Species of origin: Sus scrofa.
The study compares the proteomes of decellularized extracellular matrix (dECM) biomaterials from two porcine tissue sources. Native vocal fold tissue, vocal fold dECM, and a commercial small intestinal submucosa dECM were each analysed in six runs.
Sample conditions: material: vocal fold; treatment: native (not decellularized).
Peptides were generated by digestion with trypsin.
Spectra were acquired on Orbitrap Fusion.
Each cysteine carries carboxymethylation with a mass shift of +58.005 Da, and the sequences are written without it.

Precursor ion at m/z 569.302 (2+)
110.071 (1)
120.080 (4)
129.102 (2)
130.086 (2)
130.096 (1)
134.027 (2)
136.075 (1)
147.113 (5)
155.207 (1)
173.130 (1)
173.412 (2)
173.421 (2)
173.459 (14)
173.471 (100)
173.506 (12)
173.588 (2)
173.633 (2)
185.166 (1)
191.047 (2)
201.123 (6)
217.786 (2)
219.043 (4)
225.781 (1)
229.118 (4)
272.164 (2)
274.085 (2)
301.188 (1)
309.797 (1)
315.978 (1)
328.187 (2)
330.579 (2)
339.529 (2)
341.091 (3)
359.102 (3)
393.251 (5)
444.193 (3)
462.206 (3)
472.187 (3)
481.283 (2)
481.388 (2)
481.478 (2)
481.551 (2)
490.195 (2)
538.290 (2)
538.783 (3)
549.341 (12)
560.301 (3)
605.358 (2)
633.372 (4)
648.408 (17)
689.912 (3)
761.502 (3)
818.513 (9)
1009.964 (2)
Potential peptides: {"CGTGIVGVFVK": "high, 99%"}
Modified residues: only the fixed ones; Intensity explained: 28%; Backbone bonds with an ion: 7 of 10; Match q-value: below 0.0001; Precursor neutral mass: 1136.589 Da
Annotated peaks: {"Imm-F": 120.080, "y1-18": 129.102, "y1-17": 130.086, "a1": 134.027, "y1": 147.113, "a2": 191.047, "b2": 219.043, "b4-18": 359.102, "y3": 393.251, "b5-18": 472.187, "b5": 490.195, "y5": 549.341, "prec-18^2": 560.301, "y6": 648.408, "y7": 761.502, "y8": 818.513}